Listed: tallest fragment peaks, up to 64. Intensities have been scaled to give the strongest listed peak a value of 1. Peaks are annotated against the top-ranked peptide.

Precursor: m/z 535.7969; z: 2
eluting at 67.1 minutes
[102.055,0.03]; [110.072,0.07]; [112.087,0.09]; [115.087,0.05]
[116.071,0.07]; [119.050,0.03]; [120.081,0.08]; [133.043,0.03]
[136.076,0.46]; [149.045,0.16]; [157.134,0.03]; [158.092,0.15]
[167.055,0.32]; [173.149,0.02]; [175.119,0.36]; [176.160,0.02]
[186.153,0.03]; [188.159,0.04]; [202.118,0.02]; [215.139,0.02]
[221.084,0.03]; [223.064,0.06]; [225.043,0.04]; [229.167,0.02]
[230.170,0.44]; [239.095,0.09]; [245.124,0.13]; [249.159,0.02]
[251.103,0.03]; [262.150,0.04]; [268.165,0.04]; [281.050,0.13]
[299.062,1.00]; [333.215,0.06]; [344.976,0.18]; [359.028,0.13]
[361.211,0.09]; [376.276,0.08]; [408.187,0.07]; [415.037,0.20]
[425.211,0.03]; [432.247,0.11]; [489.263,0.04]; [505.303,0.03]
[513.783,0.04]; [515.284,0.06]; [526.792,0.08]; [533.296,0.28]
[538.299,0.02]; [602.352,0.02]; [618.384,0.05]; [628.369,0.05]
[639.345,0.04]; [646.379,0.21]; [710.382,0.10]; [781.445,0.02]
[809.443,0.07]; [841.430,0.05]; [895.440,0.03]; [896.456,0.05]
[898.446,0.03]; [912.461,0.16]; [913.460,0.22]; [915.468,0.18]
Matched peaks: 112.087 -> Imm-R-NH3, 136.076 -> Imm-Y, 158.092 -> y1-NH3, 175.119 -> y1, 230.170 -> whole tag, 245.124 -> y2-NH3, 262.150 -> y2, 333.215 -> a1, 361.211 -> b1, 408.187 -> y3-NH3, 425.211 -> y3, 432.247 -> b2, 505.303 -> a3, 515.284 -> b3-H2O, 526.792 -> precursor-H2O(2+), 533.296 -> b3, 538.299 -> y4, 618.384 -> a4, 628.369 -> b4-H2O, 639.345 -> y5, 646.379 -> b4, 710.382 -> y6, 781.445 -> a5, 809.443 -> b5
Likeliest peptide: (+229.16)-MATLYSR
Conf.: 0.99
Elemental formula: C44[13C]4H80N11[15N]O13S; Intensity explained: 44%; Cleavages seen: 6 of 6; Measured neutral mass: 1069.579 Da; Peptide ends: one end was not made by the enzyme; Order not shown by the fragments: none

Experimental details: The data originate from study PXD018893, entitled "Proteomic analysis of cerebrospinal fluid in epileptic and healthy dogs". Sample species: Canis lupus familiaris. Proteins were subjected to digestion with trypsin. MS/MS acquired on Q Exactive Plus.